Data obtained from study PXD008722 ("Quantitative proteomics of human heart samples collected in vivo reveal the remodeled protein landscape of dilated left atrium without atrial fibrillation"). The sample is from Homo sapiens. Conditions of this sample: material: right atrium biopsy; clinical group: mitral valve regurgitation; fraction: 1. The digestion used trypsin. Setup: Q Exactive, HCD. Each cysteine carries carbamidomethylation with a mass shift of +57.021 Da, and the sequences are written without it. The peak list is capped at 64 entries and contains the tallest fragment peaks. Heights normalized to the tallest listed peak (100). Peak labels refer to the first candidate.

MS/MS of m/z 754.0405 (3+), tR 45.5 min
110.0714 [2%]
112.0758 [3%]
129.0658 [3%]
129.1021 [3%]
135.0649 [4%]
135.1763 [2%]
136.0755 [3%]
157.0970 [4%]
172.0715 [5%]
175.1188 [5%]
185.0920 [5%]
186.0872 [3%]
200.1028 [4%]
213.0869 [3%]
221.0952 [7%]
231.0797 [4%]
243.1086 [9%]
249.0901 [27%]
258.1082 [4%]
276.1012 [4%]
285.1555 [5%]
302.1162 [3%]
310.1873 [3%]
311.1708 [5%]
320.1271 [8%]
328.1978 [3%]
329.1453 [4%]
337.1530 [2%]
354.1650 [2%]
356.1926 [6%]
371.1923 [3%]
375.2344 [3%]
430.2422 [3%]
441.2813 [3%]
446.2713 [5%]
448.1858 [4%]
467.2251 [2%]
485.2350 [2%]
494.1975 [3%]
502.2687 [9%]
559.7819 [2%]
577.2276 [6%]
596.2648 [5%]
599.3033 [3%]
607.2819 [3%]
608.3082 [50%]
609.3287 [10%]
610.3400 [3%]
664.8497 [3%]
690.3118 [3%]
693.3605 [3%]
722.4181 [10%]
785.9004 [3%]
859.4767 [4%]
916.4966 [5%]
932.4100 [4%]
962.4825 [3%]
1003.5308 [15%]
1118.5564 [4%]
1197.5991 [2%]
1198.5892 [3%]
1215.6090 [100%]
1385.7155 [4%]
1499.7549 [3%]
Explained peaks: 175.1188 [y1], 375.2344 [y3], 446.2713 [y4], 609.3287 [y5], 722.4181 [y6], 859.4767 [y7], 430.2422 [y7 2+], 916.4966 [y8], 1003.5308 [y9], 502.2687 [y9 2+], 1118.5564 [y10], 559.7819 [y10 2+], 1215.6090 [y11], 608.3082 [y11 2+], 664.8497 [y12 2+], 1385.7155 [y13], 693.3605 [y13 2+], 1499.7549 [y14], 785.9004 [y15 2+], 249.0901 [b2], 320.1271 [b3], 448.1858 [b4], 577.2276 [b5], 690.3118 [b6], 932.4100 [b9], 1197.5991 [y11-H2O], 1198.5892 [y11-NH3], 599.3033 [y11-H2O 2+], 962.4825 [y18-NH3 2+], 185.0920 [b2-CH4SO], 231.0797 [b2-H2O], 302.1162 [b3-H2O], 221.0952 [a2], 172.0715 [NG internal], 186.0872 [AN internal], 200.1028 [AQ internal], 213.0869 [PD internal], 243.1086 [ANG internal], 258.1082 [QE internal], 285.1555 [NGI internal], 329.1453 [AQE internal], 356.1926 [LANG internal], 371.1923 [QEL internal], 494.1975 [PDSGH internal], 607.2819 [PDSGHL internal], 110.0714 [immonium H], 136.0755 [immonium Y]
Putative peptide: M(ox)TAQELANGIPDSGHLYASIR (almost certain)
Mods: oxidation on M1 | Elemental formula: C96H154N28O33S | Bonds covered: 18 of 20 | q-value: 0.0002 | Protein: Presequence protease, mitochondrial (PITRM1, Q5JRX3) | Observed mass: 2259.100 Da | Stretches of unproven order: M1-T2, S19-I20